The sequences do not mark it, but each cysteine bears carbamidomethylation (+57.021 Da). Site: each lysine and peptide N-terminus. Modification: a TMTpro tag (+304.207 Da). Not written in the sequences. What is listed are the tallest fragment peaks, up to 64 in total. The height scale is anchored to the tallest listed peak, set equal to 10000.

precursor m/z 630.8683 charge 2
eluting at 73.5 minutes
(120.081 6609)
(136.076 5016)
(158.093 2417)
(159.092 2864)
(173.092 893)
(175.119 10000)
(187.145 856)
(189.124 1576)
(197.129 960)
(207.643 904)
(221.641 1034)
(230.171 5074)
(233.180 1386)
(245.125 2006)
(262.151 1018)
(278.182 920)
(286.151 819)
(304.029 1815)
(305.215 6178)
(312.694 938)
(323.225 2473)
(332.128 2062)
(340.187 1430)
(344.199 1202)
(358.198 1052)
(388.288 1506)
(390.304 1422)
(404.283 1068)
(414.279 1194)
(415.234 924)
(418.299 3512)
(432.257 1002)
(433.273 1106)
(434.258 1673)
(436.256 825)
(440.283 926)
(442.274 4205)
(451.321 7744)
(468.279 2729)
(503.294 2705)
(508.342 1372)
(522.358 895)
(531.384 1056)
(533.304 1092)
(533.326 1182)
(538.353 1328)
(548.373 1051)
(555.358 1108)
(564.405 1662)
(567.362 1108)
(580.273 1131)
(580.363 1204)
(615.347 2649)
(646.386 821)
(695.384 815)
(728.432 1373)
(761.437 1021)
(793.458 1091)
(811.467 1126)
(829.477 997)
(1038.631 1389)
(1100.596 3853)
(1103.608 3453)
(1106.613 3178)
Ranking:
1. YFLTAVSR (confidence 99%)
Modifications: only the fixed ones
Precursor mass error: +1.7 ppm
Intensity explained: 37%
Measured neutral mass: 1259.722 Da
Order taken from the database: A5-V6
Peak identities: F immonium (120.081) | Y immonium (136.076) | y1-NH3 (158.093) | y1 (175.119) | y2-NH3 (245.125) | y2 (262.151) | intact tag (305.215) | y4-NH3 (415.234) | y4 (432.257) | a1 (440.283) | b1 (468.279) | y5 (533.304) | b2 (615.347) | y6 (646.386) | b3 (728.432) | y7 (793.458) | b4-H2O (811.467) | b4 (829.477)

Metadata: The sample was taken from Rattus norvegicus. Recorded for this sample: strain: Wistar (RjHan:WI), male; material: liver; fraction: 1. The digest was prepared with trypsin. Fragment spectra were generated by HCD and measured on Q Exactive HF.